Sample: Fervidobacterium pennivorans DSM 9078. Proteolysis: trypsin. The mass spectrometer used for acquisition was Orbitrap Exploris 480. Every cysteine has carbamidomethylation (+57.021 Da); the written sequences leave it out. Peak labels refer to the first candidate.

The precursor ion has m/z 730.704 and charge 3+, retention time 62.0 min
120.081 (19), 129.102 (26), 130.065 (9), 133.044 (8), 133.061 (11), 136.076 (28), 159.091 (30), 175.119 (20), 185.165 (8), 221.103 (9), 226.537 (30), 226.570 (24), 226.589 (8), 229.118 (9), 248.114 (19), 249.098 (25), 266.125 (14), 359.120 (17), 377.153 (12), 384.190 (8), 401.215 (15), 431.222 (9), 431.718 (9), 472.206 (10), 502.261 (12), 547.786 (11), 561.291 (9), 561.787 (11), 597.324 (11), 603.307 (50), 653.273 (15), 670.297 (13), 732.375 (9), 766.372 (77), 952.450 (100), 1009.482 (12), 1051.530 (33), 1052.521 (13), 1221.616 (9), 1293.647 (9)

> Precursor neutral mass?
Result 2189.090 Da; calc: (m/z − 1.00728) × 3.

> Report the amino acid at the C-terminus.
Arginine (R).

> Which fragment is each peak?
m/z 175.119: y1
m/z 401.215: y3
m/z 502.261: y4
m/z 603.307: y5
m/z 766.372: y6
m/z 952.450: y7
m/z 1051.530: y8
m/z 1293.647: y10
m/z 266.125: b2
m/z 670.297: b5
m/z 384.190: y3-NH3
m/z 248.114: b2-H2O
m/z 249.098: b2-NH3
m/z 377.153: b3-NH3
m/z 653.273: b5-NH3
m/z 1009.482: b8-NH3
m/z 561.291: b9-H2O(2+)
m/z 561.787: b9-NH3(2+)
m/z 1221.616: b10-NH3
m/z 229.118: int VE
m/z 120.081: immonium F
m/z 136.076: immonium Y
m/z 159.091: immonium W

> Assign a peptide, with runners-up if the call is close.
QHQFEKVELVWYTTPER, very strong, 99%

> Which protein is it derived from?
Serine--tRNA ligase (serS, H9U9M1), residues 279 to 295.